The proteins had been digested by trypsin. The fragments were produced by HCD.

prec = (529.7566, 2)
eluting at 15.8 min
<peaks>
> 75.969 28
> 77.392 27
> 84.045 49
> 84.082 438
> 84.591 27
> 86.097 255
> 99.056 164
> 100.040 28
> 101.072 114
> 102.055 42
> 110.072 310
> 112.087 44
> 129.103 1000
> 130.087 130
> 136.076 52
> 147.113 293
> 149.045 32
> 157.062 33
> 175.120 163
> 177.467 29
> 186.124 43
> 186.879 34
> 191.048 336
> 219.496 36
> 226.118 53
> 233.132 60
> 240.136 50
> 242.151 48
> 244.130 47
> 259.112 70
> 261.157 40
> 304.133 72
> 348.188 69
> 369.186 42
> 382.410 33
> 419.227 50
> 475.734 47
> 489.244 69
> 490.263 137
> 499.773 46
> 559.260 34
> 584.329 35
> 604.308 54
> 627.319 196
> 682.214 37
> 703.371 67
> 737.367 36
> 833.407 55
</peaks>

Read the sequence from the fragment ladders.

The precursor appears at m/z 529.7566 with charge 2+; its neutral mass is 1057.499 Da.

y series read C-terminus first; origin at water plus a proton (19.018):
y1 147.113: +128.095 = K
y2 261.157: +114.044 = N
y3 348.188: +87.031 = S
y4 419.227: +71.039 = A
y5 490.263: +71.036 = A
y6 627.319: +137.056 = H
From the last y ion to the whole peptide (MH+): 431.19 = residues not identified by this step

We read the b series from the N-terminus, starting from a proton (1.007):
b1 191.048: +190.041 = M(+15.99) with the terminal +43.01
b2 304.133: +113.085 = L/I

Between the cleavages of b 304.133 and y 627.319, by the precursor mass: 128.06 = Q

Match: (carb)-M(ox)LQHAASNK, calculated mass 1057.497 Da. Caveat: nothing in these steps tells L from I.

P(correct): 0.99
Peak assignments: 84.05 (imm Q-NH3), 84.08 (imm K-NH3), 86.10 (imm L/I), 101.07 (imm Q), 110.07 (imm H), 129.10 (y1-H2O), 130.09 (y1-NH3), 147.11 (y1), 191.05 (b1), 240.14 (b2-CH4SO), 244.13 (y2-NH3), 261.16 (y2), 304.13 (b2), 348.19 (y3), 369.19 (y7-H2O++), 419.23 (y4), 490.26 (y5), 627.32 (y6), 737.37 (y7-H2O)